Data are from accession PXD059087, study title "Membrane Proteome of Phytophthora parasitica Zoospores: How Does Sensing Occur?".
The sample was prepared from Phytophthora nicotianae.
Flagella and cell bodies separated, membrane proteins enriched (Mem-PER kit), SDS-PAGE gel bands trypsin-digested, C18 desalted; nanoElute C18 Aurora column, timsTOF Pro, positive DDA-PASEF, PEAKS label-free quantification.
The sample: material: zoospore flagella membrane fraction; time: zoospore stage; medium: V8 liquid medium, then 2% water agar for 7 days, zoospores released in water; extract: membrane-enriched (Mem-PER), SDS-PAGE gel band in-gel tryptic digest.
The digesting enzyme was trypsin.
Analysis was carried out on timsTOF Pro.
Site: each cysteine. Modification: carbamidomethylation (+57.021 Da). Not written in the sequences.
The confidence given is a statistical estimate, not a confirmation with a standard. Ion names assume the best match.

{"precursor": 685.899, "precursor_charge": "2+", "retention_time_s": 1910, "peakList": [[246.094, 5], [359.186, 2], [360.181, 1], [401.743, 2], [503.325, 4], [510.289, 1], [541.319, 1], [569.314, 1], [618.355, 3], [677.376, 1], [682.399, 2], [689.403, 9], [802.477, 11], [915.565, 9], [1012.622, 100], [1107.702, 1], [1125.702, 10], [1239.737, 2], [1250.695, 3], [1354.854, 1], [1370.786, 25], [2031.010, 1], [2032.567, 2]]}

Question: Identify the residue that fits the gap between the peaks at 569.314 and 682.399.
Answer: gap=113.085; residue=leucine or isoleucine (L/I); residue mass=113.084

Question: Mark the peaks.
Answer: y4 (503.325); y5 (618.355); y6 (689.403); y7 (802.477); y7^2 (401.743); y8 (915.565); y9 (1012.622); y10 (1125.702); y11 (1239.737); b2 (246.094); b5 (569.314); b6 (682.399); y10-H2O (1107.702); a5 (541.319); precursor-NH3^2 (677.376); precursor (1370.786)

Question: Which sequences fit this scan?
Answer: MNIPLIADISKR
Certainty: 99%
Lower-ranked matches: none

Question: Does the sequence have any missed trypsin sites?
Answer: Missed cleavage count: 1; located after K11.